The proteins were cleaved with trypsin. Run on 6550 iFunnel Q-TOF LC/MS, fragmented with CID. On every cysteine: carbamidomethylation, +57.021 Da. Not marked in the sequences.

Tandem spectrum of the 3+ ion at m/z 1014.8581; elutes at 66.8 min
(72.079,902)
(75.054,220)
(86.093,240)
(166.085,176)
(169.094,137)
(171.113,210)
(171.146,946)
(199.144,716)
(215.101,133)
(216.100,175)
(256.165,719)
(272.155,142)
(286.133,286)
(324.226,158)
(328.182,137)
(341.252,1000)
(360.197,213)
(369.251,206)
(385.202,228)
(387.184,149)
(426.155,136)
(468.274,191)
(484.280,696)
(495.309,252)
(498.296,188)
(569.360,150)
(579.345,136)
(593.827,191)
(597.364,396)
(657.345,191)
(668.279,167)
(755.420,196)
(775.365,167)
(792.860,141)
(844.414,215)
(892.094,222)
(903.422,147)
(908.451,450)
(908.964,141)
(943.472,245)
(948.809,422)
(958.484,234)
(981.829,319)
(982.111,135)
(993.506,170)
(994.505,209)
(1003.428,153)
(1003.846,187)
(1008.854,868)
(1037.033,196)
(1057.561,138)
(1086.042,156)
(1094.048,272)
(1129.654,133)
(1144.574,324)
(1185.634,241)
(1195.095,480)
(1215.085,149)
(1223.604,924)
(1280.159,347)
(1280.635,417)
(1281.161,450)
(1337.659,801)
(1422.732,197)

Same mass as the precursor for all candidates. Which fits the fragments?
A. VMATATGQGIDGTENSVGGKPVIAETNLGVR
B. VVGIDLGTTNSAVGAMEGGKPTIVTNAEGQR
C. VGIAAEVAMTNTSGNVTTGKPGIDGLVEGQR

Answer: B
How many b and y ions does each candidate match? 0 for A, 21 for B and 2 for C.

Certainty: near certain, 99%
Labelled peaks: Imm-V at 72.079, GI internal at 171.113, a2+ at 171.146, b2+ at 199.144, TN internal at 216.100, b3+ at 256.165, y3+ at 360.197, b4+ at 369.251, b5+ at 484.280, b6-H2O+ at 579.345, b6+ at 597.364, b8+ at 755.420, y7+ at 775.365, y16++ at 844.414, y18++ at 908.451, y29+++ at 948.809, y30+++ at 981.829, y20++ at 993.506, p-H2O+++ at 1008.854, y21++ at 1037.033, b11+ at 1057.561, y22++ at 1094.048, y23++ at 1144.574, y11+ at 1185.634, y24++ at 1195.095, y25-NH3++ at 1215.085, y25++ at 1223.604, y26++ at 1280.159, y27++ at 1337.659, y29++ at 1422.732